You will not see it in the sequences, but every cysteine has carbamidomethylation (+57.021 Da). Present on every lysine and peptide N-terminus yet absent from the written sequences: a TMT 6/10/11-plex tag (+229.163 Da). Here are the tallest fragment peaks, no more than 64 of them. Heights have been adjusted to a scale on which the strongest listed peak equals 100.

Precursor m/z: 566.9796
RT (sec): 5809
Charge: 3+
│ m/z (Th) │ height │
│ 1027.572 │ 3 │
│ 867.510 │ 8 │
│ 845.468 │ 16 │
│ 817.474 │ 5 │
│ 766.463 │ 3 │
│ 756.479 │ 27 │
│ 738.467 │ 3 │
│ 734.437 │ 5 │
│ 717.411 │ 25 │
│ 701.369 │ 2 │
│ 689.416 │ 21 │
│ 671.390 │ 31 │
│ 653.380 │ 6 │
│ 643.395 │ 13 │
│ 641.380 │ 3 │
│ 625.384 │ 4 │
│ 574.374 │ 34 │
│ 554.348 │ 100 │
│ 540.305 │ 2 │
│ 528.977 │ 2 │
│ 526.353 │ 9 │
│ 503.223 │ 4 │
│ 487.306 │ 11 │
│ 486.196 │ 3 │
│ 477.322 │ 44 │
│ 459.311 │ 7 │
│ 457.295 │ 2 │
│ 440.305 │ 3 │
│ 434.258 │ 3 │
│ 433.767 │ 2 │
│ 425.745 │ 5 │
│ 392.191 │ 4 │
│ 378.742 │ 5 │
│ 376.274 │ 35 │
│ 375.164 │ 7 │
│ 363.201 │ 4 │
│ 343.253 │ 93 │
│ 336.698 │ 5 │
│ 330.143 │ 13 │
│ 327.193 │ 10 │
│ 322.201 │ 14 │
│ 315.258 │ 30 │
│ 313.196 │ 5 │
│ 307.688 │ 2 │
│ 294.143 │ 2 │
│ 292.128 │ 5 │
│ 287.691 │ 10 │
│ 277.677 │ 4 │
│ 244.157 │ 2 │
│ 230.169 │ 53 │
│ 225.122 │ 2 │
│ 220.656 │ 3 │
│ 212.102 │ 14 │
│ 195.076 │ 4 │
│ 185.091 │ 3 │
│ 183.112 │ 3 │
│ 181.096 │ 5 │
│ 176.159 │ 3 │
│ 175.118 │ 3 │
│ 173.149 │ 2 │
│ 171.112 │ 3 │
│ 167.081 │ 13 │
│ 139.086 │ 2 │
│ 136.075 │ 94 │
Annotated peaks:
* 376.274 = y1 +K
* 477.322 = y2 +T
* 574.374 = y3 +P
* 287.691 = y3^2
* 343.253 = b1 +I
* 440.305 = b2 +P
* 554.348 = b3 +N
* 717.411 = b4 +Y
* 845.468 = b5 +Q
* 459.311 = y2-18
* 643.395 = y4-98
* 322.201 = y4-98^2
* 756.479 = y5-98
* 378.742 = y5-98^2
* 1027.572 = b7-98
* 315.258 = a1
* 526.353 = a3
* 689.416 = a4
* 817.474 = a5
* 212.102 = internal PN
* 292.128 = internal YQ
* 375.164 = internal PNY
* 503.223 = internal PNYQ
* 136.075 = Imm-Y
* 230.169 = cleaved tag
Peptide call: IPNYQLS(ph)PTK - 99%
PTMs: phosphorylation on S7 | Chemical formula: C69[13C]8H126N15[15N]2O23P | Bonds covered: 8 of 9 | From protein: Nibrin (NBN, O60934) | Position in protein: 426-435 | Taxon: Homo sapiens | Precursor neutral mass: 1697.917 Da | Order taken from the database: L6-S7

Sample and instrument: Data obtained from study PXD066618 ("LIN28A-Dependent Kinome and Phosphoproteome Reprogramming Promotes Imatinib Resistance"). Taxonomy: Homo sapiens. The study compares the proteome and phosphoproteome of the K562 chronic myeloid leukemia cell line with an imatinib-resistant derivative (ImR), cultured with or without imatinib, to find mediators of tyrosine kinase inhibitor resistance. Further TMT plexes compare ImR cells with LIN28A shRNA knockdown against scrambled control, and K562 cells overexpressing LIN28A against empty vector. Each run is a high-pH fraction of one multiplexed TMT-11plex pool, so conditions are mixed within each run. SP3 cleanup, LysC/trypsin digestion, TMT-11plex labelling with pervanadate-treated pTyr booster channel; SH2-superbinder pTyr enrichment then Ti4+-IMAC pSer/pThr enrichment; high-pH reversed-phase fractionation; nanoLC C18 on a Q Exactive Plus in DDA mode. The sample: material: cells; medium: IMDM with GlutaMAX and 10% fetal bovine serum; extract: pSer/pThr phosphopeptides (Ti4+-IMAC). Proteins were proteolysed with trypsin. Instrument used: Q Exactive Plus. Fragmentation used: HCD.